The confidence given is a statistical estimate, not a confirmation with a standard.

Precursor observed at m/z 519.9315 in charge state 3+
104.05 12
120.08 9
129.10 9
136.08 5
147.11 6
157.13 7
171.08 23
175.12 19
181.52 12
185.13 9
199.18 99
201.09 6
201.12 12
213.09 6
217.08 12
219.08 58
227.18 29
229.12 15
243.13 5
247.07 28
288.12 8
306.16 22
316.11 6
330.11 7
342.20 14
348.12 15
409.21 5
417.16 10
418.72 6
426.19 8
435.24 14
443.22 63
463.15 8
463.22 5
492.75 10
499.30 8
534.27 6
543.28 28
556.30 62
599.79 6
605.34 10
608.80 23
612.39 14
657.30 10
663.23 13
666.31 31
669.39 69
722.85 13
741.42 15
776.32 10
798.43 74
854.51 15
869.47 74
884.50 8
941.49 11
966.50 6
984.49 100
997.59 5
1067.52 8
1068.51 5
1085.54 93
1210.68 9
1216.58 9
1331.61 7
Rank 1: ILDMTDAEIIHMR
Reliability: secure
Formula: C66H112N18O21S2 | Calculated mass: 1556.7691 Da | Intensity explained: 83% | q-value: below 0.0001 | Taxon: Toxoplasma gondii | Observed mass: 1556.773 Da | Stretches of unproven order: none
Identified fragments:
imm(M): 104.05
y1: 175.12
a2: 199.18
internal AE: 201.09
internal LD-CO: 201.12
internal TD: 217.08
internal DM-CO: 219.08
b2: 227.18
internal LD: 229.12
internal EI: 243.13
internal DM: 247.07
internal TDA: 288.12
y2: 306.16
internal DAE: 316.11
internal DMT-H2O: 330.11
b3: 342.20
internal DMT: 348.12
internal TDAE: 417.16
y3-NH3: 426.19
y7++: 435.24
y3: 443.22
internal DMTD: 463.15
y8++: 492.75
y9-H2O++: 534.27
y9++: 543.28
y4: 556.30
y10-H2O++: 599.79
y10++: 608.80
y11-H2O++: 657.30
y11++: 666.31
y5: 669.39
y12++: 722.85
y6: 798.43
y7: 869.47
y8: 984.49
y9-H2O: 1067.52
y9-NH3: 1068.51
y9: 1085.54
y10: 1216.58
y11: 1331.61

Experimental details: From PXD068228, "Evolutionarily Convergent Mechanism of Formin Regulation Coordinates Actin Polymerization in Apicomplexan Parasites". Biological source: Toxoplasma gondii ME49. Enzyme: trypsin. The spectra were recorded on Orbitrap Eclipse.